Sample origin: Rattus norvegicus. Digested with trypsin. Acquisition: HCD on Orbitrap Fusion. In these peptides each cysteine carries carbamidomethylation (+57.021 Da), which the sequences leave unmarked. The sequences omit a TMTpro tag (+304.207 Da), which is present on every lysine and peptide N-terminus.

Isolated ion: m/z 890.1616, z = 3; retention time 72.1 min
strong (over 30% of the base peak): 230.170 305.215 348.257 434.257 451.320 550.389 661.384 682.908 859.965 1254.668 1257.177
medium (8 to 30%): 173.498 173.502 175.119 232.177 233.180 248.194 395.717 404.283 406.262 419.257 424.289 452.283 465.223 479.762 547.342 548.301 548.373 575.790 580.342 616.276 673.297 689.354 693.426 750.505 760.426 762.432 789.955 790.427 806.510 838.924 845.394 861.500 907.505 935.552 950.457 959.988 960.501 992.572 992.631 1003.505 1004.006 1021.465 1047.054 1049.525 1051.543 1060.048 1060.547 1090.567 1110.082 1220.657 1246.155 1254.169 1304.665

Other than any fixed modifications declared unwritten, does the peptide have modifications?
No, there is none to report.

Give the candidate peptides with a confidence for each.
ELNTVNDVDRTDLESLVK, 0.99

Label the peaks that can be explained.
451.320 is y(1) +K, 550.389 is y(2) +V, 750.505 is y(4) +SL, 992.631 is y(6) +LE, 682.908 is y(9)²⁺ +RTD, 789.955 is y(11)²⁺ +VD, 434.257 is b(1) +E, 547.342 is b(2) +L, 661.384 is b(3) +N, 762.432 is b(4) +T, 861.500 is b(5) +V, 1090.567 is b(7) +ND, 1304.665 is b(9) +VD, 838.924 is b(12)²⁺ +RTD, 959.988 is b(14)²⁺ +LE, 1003.505 is b(15)²⁺ +S, 1060.048 is b(16)²⁺ +L, 406.262 is a(1), 305.215 is tag ion, 1004.006 is b(15)²⁺+i, 1060.547 is b(16)²⁺+i

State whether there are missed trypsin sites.
Missed cleavage count: 1; located after R10.

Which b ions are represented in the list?
b1, b2, b3, b4, b5, b7, b9, b12, b14, b15 and b16.